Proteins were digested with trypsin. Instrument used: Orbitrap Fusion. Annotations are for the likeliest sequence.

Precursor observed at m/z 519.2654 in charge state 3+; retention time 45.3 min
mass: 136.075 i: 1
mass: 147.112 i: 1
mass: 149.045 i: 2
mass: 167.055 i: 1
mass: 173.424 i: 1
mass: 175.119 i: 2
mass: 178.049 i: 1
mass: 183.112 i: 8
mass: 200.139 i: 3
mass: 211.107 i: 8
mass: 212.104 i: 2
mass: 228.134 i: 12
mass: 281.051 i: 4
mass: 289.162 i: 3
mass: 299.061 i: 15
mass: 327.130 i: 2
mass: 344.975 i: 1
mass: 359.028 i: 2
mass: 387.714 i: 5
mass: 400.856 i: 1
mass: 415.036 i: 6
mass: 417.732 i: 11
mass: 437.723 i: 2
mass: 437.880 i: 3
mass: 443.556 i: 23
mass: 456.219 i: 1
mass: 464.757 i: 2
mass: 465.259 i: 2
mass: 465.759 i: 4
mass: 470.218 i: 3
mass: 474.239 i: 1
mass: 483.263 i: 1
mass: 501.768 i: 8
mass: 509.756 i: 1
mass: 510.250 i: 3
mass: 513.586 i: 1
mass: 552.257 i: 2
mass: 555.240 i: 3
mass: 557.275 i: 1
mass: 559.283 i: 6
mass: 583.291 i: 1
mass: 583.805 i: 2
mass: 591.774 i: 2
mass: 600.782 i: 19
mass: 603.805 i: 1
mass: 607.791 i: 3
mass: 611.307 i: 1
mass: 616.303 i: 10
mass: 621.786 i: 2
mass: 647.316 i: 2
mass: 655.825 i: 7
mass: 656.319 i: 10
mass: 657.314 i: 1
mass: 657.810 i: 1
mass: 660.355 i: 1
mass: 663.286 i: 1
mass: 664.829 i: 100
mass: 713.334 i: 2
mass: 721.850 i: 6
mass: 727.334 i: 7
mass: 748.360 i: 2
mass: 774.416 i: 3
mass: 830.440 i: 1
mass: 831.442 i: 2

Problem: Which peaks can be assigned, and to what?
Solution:
- 147.11: y1
- 200.14: a2
- 211.11: b2-NH3
- 212.10: int NP
- 228.13: b2
- 327.13: int PND
- 387.71: y6(2+)
- 443.56: y11(3+)
- 501.77: y8(2+)
- 513.59: precursor-NH3(3+)
- 555.24: int PNDLD
- 559.28: y9(2+)
- 607.79: y10-NH3(2+)
- 616.30: y10(2+)
- 655.83: y11-H2O(2+)
- 656.32: y11-NH3(2+)
- 664.83: y11(2+)
- 713.33: y12-NH3(2+)
- 721.85: y12(2+)
- 774.42: y6

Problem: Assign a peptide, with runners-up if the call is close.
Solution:
  LNPNDLDEEGRRK	high